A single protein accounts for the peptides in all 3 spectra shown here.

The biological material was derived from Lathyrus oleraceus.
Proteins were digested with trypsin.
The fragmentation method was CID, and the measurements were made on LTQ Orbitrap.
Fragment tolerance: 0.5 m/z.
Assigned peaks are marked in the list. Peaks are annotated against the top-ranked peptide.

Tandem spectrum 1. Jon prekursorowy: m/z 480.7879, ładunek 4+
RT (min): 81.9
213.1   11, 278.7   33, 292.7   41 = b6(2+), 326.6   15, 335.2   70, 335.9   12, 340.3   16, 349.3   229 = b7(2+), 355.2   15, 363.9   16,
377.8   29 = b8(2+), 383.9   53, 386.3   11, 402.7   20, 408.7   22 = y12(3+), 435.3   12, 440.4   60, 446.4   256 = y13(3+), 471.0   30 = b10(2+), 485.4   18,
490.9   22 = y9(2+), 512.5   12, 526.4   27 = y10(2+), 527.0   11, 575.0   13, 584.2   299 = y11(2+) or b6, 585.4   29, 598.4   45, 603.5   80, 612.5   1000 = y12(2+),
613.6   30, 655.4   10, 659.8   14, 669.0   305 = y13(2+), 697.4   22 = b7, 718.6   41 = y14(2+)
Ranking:
- TKGVVVLGDATLGAIHIQK (prob. 99%)

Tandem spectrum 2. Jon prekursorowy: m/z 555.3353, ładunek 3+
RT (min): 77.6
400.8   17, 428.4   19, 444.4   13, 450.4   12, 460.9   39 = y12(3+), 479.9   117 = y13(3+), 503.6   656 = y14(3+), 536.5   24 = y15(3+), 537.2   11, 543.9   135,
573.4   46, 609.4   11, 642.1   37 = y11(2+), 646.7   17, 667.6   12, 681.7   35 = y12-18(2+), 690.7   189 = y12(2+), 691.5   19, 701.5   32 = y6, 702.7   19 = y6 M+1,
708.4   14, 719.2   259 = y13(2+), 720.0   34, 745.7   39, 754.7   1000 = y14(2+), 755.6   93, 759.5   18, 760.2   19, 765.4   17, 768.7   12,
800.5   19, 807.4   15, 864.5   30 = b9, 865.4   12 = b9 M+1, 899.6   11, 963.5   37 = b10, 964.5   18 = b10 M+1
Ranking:
- GVAGPHFVVVKEALLK (prob. 99%)

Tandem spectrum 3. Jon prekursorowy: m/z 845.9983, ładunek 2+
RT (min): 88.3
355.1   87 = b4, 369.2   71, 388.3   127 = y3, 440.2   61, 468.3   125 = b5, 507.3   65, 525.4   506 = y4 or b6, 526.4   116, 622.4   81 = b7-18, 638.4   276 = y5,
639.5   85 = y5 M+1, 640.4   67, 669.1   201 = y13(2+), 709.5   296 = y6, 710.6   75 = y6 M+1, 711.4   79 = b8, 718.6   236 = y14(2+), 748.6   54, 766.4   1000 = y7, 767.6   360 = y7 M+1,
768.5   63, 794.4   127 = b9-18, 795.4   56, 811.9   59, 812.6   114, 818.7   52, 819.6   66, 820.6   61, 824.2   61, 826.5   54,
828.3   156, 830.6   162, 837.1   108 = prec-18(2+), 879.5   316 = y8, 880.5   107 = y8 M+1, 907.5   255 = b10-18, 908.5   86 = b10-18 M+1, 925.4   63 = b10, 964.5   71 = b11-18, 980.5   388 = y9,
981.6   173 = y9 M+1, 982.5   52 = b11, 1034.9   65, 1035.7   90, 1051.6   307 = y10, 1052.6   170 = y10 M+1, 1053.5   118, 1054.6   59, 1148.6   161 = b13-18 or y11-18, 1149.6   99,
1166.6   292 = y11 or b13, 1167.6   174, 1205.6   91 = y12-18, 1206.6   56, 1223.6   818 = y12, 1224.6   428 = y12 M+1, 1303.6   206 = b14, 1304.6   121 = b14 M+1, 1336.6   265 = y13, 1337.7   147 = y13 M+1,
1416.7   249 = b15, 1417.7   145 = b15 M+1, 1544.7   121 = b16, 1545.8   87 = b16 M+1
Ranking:
- GVVVLGDATLGAIHIQK (prob. 99%)

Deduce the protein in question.
Leghemoglobin-1 (KIW84_030845, A0A9D4XQT3, Pisum sativum).

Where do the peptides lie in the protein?
TKGVVVLGDATLGAIHIQK (79-97), GVVVLGDATLGAIHIQK (81-97), GVAGPHFVVVKEALLK (98-113).

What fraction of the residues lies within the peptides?
Covered: 35 of 147 residues = 24%.